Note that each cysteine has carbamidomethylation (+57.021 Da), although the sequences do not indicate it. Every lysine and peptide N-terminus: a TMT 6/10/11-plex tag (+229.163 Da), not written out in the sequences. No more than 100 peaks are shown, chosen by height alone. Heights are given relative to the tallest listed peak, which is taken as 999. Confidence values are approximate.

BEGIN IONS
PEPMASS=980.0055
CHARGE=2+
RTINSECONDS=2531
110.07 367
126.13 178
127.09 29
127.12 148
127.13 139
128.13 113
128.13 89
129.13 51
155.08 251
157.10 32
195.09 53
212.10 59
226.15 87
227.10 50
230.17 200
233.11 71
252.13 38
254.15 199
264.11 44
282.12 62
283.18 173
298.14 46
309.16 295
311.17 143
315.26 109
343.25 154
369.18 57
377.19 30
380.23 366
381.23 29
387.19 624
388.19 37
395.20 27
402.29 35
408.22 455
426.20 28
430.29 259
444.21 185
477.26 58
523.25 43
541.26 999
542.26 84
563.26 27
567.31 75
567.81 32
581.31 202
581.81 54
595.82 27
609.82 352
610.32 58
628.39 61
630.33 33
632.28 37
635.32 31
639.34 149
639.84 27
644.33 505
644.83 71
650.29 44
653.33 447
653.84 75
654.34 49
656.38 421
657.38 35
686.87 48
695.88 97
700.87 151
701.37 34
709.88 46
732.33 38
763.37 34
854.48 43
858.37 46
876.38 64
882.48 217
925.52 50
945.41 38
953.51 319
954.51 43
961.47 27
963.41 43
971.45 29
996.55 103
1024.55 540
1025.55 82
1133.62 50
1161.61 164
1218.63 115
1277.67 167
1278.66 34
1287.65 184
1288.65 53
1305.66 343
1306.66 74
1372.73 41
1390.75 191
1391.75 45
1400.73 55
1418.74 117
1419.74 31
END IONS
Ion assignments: 233.11 [y(2) +VD], 387.19 [y(4) +PG], 444.21 [y(5) +G], 541.26 [y(6) +P], 343.25 [b(1) +L], 430.29 [b(2) +S], 656.38 [b(4) +PE], 882.48 [b(6) +PE], 953.51 [b(7) +A], 1024.55 [b(8) +A], 1161.61 [b(9) +H], 581.31 [b(9)++], 1218.63 [b(10) +G], 609.82 [b(10)++], 1305.66 [b(11) +S], 653.33 [b(11)++], 1418.74 [b(12) +I], 709.88 [b(12)++], 369.18 [y(4)-H2O], 426.20 [y(5)-H2O], 523.25 [y(6)-H2O], 1287.65 [b(11)-H2O], 644.33 [b(11)-H2O++], 1400.73 [b(12)-H2O], 700.87 [b(12)-H2O++], 315.26 [a(1)], 402.29 [a(2)], 628.39 [a(4)], 854.48 [a(6)], 925.52 [a(7)], 996.55 [a(8)], 1133.62 [a(9)], 1277.67 [a(11)], 1390.75 [a(12)], 127.09 [int PG-CO], 155.08 [int PG], 157.10 [int GV], 195.09 [int HG], 212.10 [int GPG], 227.10 [int PE], 252.13 [int PGP], 254.15 [int PGV], 264.11 [int HGS-H2O], 282.12 [int HGS], 298.14 [int PEA], 309.16 [int PGPG], 311.17 [int GPGV], 395.20 [int HGSI], 408.22 [int PGPGV], 563.26 [int PEAAHG], 110.07 [imm H], 230.17 [whole tag], 126.13 [tag reporter], 127.12 [tag reporter], 127.13 [tag reporter], 128.13 [tag reporter], 128.13 [tag reporter], 129.13 [tag reporter], 388.19 [y(4) isotope], 542.26 [y(6) isotope], 581.81 [b(9)++ isotope], 610.32 [b(10)++ isotope], 644.83 [b(11)-H2O++ isotope], 653.84 [b(11)++ isotope], 654.34 [b(11)++ 2nd isotope], 657.38 [b(4) isotope], 701.37 [b(12)-H2O++ isotope], 954.51 [b(7) isotope], 1025.55 [b(8) isotope], 1288.65 [b(11)-H2O isotope], 1306.66 [b(11) isotope], 1391.75 [a(12) isotope], 1419.74 [b(12) isotope]
Leading candidate: LSPEPEAAHGSIPGPGVD [99%]
PTMs: only the fixed ones
Formula: C83[13C]4H136N21[15N]O29
Calculated monoisotopic mass: 1957.9948 Da
Precursor mass error: +0.8 ppm
Protein match: tRNA (guanine(26)-N(2))-dimethyltransferase (Trmt1, A0A140UHW6)
Observed mass: 1957.996 Da
Order not shown by the fragments: P3-E4, P5-E6, P15-G16, V17-D18

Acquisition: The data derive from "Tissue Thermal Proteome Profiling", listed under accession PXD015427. Organism(s): Rattus norvegicus. The protein sample was treated with trypsin for digestion. Acquisition: HCD on Q Exactive.